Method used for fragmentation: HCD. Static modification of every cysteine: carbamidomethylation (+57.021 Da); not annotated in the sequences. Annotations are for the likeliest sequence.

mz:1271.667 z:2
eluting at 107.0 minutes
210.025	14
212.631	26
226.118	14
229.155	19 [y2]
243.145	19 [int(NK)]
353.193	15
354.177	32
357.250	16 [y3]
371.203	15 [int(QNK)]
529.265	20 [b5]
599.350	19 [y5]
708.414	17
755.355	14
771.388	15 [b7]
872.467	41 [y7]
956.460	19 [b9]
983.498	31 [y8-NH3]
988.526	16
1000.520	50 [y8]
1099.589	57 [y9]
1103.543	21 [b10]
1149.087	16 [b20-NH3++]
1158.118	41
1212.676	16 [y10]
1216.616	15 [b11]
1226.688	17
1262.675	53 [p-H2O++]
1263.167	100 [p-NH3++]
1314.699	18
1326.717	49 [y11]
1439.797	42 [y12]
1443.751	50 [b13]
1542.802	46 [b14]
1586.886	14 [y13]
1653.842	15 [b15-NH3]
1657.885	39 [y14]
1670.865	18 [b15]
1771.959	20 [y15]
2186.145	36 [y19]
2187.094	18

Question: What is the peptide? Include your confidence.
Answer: EVKGDLENAFLNLVQCIQNKPL
ID confidence: 99%

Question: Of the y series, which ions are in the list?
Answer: y2, y3, y5, y7, y8, y9, y10, y11, y12, y13, y14, y15 and y19.

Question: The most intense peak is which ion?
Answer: m/z 1263.167 is due to p-NH3++, that is, the whole peptide after loss of ammonia.

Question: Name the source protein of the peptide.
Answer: Annexin A2 (ANXA2, P07355), residues 247 to 268.